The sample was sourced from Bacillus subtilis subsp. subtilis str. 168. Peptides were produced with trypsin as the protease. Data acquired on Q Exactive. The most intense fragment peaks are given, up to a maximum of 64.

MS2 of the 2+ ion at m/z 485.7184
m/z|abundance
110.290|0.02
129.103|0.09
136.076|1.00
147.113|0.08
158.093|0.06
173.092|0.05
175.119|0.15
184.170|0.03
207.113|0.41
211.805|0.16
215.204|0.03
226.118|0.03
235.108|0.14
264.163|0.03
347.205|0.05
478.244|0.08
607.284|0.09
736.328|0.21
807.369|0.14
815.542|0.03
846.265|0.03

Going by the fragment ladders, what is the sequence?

Precursor m/z 485.7184, charge 2+, neutral mass 969.422 Da.

y-ion series, C-terminus onward, starting at 19.018 (water plus a proton):
y1 175.119: +156.101 = R
y3 347.205: +172.086 = a gap (could be A + T, in either order)
y4 478.244: +131.039 = M
y5 607.284: +129.040 = E
y6 736.328: +129.044 = E
y7 807.369: +71.041 = A
What is left from the last y ion to MH+: 163.06 = Y

Together the steps give YAEEM[gap 172.086]R, with each open stretch written as its mass.

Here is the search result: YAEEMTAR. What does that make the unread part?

TA weighs 172.085, for the gap of 172.086.
Its calculated mass is 969.423 Da, and the precursor gives 969.422.

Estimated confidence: secure
Fragment ions: 175.119: y1 +R; 347.205: y3 +TA; 478.244: y4 +M; 607.284: y5 +E; 736.328: y6 +E; 807.369: y7 +A; 235.108: b2 +YA; 158.093: y1-17; 207.113: a2; 173.092: internal-TA; 136.076: Y immonium